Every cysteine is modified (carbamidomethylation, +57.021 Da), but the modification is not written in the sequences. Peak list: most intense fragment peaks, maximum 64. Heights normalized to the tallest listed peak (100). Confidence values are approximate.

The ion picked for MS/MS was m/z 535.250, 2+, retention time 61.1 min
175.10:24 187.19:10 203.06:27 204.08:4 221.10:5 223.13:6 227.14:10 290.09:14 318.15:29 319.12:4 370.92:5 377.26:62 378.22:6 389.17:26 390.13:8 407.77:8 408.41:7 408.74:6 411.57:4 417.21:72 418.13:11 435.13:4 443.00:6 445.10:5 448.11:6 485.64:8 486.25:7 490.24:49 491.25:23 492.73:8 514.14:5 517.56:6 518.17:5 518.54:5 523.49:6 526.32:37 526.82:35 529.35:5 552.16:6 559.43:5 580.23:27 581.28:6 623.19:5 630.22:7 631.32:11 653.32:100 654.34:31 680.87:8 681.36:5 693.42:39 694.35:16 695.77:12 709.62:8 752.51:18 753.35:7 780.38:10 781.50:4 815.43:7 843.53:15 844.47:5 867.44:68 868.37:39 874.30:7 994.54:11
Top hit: AMDVYLSDR
Est. probability: 99%
Share of listed intensity explained: 69%
Backbone bonds with an ion: 6 of 8
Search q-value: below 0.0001
Organism: Prymnesium parvum
Annotated peaks: y1 or a2 = 175.10 | b2 = 203.06 | a3 or y2 = 290.09 | b3 = 318.15 | y3 = 377.26 | y3+i = 378.22 | a4 = 389.17 | b4 = 417.21 | b4+i = 418.13 | y4 = 490.24 | parent-H2O(2+) = 526.32 | b5 = 580.23 | b5+i = 581.28 | y5 = 653.32 | y5+i = 654.34 | b6 = 693.42 | b6+i = 694.35 | y6 = 752.51 | y6+i = 753.35 | b7 = 780.38 | b7+i = 781.50 | y7 = 867.44 | y7+i = 868.37

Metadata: Sample origin: Prymnesium parvum. Experimental condition: strain: 12B1; material: lyophilized cell pellet; extract: tryptic peptides (urea/SDS lysate). Digested with trypsin. MS/MS on Orbitrap Fusion, fragmentation by CID. Expect fragment mass errors of up to 0.5 m/z.